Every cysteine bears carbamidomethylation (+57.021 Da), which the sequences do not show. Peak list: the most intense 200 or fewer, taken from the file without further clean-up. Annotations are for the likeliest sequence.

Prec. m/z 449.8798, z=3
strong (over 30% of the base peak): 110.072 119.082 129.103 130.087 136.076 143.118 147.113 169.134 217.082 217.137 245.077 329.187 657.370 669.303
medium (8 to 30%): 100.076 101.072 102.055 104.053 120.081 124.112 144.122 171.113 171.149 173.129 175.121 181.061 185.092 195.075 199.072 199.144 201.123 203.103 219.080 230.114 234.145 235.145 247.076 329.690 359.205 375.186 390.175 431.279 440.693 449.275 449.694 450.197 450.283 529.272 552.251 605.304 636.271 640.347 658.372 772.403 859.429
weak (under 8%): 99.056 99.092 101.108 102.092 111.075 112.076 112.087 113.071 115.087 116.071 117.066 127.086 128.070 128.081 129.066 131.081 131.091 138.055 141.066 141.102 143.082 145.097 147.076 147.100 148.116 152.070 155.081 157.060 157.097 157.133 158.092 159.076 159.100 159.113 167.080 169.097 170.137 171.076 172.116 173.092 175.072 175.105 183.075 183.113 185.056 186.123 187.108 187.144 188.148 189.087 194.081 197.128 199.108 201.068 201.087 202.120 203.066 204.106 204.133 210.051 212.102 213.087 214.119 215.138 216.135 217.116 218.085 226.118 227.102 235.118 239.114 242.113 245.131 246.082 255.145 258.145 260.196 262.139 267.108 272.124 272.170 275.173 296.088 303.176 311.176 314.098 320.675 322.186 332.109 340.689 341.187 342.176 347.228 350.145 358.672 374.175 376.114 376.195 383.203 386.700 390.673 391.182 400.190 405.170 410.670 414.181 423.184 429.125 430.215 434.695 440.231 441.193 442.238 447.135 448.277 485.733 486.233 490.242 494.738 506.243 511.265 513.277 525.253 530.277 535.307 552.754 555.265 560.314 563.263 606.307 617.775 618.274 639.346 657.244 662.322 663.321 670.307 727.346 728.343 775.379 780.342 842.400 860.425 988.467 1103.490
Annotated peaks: 147.11 [y1 +K]; 275.17 [y2 +Q]; 431.28 [y3 +R]; 560.31 [y4 +E]; 657.37 [y5 +P]; 329.19 [y5²⁺]; 772.40 [y6 +D]; 386.70 [y6²⁺]; 859.43 [y7 +S]; 430.22 [y7²⁺]; 988.47 [y8 +E]; 494.74 [y8²⁺]; 1103.49 [y9 +D]; 552.25 [y9²⁺]; 617.78 [y10²⁺ +M]; 245.13 [b2 +LM]; 129.10 [y1-H2O]; 130.09 [y1-NH3]; 258.15 [y2-NH3]; 639.35 [y5-H2O]; 640.35 [y5-NH3]; 320.68 [y5-NH3²⁺]; 842.40 [y7-NH3]; 485.73 [y8-H2O²⁺]; 217.14 [a2]; 314.10 [internal-DES-H2O]; 332.11 [internal-DES]; 376.11 [internal-MDE]; 383.20 [internal-PER]; 447.14 [internal-DESD]; 511.27 [internal-PERQ]; 101.07 [Q immonium]; 101.11 [K immonium]; 102.06 [E immonium]; 104.05 [M immonium]; 112.09 [R-NH3 immonium]; 131.09 [y1-NH3 iso1]; 148.12 [y1 iso1]; 329.69 [y5²⁺ iso1]; 486.23 [y8-H2O²⁺ iso1]; 552.75 [y9²⁺ iso1]; 618.27 [y10²⁺ iso1]; 658.37 [y5 iso1]; 860.43 [y7 iso1]
Candidates, best first: {"LMDESDPERQK": "99%"}
Mods: none; Chemical formula: C54H90N16O22S; Theoretical neutral mass: 1346.6136 Da; Mass error: +2.9 ppm; Backbone bonds with an ion: 10 of 10; Taxon: Caenorhabditis elegans; Precursor neutral mass: 1346.618 Da; Residues whose order the peaks leave open: none

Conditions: Species in the dataset: Caenorhabditis elegans and Homo sapiens. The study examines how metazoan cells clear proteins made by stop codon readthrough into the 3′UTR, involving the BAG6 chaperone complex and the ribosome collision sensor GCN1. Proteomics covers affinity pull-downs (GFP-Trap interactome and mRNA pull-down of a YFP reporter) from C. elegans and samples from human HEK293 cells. Enzyme: trypsin. Acquisition: HCD on Q Exactive HF.